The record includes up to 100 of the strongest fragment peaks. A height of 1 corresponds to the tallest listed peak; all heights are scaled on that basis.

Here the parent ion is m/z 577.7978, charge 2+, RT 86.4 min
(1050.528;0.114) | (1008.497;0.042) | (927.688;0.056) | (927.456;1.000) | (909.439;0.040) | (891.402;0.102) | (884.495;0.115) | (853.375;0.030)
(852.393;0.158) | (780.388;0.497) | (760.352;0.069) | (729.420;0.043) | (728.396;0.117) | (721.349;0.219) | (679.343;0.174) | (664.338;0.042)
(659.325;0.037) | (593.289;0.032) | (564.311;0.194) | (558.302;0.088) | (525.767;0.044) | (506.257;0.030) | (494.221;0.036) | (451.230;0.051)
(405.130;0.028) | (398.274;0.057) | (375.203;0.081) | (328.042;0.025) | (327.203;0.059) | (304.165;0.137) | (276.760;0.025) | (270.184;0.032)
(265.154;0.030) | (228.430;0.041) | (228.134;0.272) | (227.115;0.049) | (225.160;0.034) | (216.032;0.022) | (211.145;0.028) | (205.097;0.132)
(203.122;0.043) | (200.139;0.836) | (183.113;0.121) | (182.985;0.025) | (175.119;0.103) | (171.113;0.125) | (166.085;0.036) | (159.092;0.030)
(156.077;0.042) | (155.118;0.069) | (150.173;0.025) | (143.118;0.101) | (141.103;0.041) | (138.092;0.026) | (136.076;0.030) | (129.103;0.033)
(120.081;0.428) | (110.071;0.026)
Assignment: NLFTDLFER
Certainty: almost certain
Other candidates: none in contention
PTMs: none
Elemental formula: C53H79N13O16
Intensity explained: 58%
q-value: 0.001
Protein match: Casein kinase I isoform gamma-1 (Csnk1g1, Q62761)
Position in protein: 309-317
Taxon: Rattus norvegicus
Measured neutral mass: 1153.581 Da
Order taken from the database: N1-L2
Peak identities:
- imm. F, 120.081
- y1, 175.119
- a2, 200.139
- b2, 228.134
- y2, 304.165
- b3, 375.203
- y3, 451.230
- y4, 564.311
- y5, 679.343
- y6, 780.388
- y7-18, 909.439
- y7, 927.456

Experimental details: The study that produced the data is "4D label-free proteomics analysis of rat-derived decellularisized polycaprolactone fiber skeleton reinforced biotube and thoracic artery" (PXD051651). The sample comes from Rattus norvegicus. Sample conditions: material: decellularized polycaprolactone fiber reinforced biotube. Proteolysis: trypsin. Data were collected with HCD fragmentation on Orbitrap Fusion.